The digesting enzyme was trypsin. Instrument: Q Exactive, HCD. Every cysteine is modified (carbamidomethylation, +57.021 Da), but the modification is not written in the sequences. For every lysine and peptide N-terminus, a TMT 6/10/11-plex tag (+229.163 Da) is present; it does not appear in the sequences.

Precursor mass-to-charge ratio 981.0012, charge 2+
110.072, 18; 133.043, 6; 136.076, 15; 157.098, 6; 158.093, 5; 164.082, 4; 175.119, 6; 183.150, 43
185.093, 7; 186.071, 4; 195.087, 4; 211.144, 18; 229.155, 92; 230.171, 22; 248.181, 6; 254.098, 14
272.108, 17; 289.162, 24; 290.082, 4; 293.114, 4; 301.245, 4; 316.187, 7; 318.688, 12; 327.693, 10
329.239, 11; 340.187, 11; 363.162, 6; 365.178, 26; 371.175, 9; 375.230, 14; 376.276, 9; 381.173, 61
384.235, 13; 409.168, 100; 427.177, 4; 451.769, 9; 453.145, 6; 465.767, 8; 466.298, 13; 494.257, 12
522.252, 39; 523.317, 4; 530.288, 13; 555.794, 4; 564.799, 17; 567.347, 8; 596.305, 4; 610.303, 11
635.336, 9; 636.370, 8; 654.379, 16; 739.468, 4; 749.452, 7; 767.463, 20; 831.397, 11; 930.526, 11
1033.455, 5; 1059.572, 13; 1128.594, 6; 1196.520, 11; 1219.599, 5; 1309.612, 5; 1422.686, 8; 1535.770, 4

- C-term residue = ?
  Leucine or isoleucine, symbol L/I.

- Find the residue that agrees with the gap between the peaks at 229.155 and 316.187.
  Between the peaks lies a gap of 87.032, matching serine (S), for which the residue mass is 87.032.

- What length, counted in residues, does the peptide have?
  Its length is 15 residues.

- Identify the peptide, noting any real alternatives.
    VHTSLYECPIESSPL (99%)

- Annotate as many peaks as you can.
  - 229.155: y2
- 316.187: y3
- 329.239: b1
- 466.298: b2
- 567.347: b3
- 654.379: b4
- 767.463: b5
- 930.526: b6
- 1059.572: b7
- 530.288: b7++
- 1219.599: b8
- 610.303: b8++
- 211.144: y2-H2O
- 636.370: b4-H2O
- 749.452: b5-H2O
- 301.245: a1
- 739.468: a5
- 340.187: internal PIE
- 371.175: internal CPI
- 453.145: internal YEC
- 110.072: imm(H)
- 133.043: imm(C(cam))
- 136.076: imm(Y)
- 230.171: intact tag

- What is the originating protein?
  Laminin subunit alpha-4 (Lama4, P97927), residues 1390 to 1404.

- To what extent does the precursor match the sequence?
  Calc. m/z 980.9980, error +3.3 ppm.

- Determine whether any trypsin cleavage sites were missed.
  No missed cleavages.

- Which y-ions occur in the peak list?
  y2 and y3.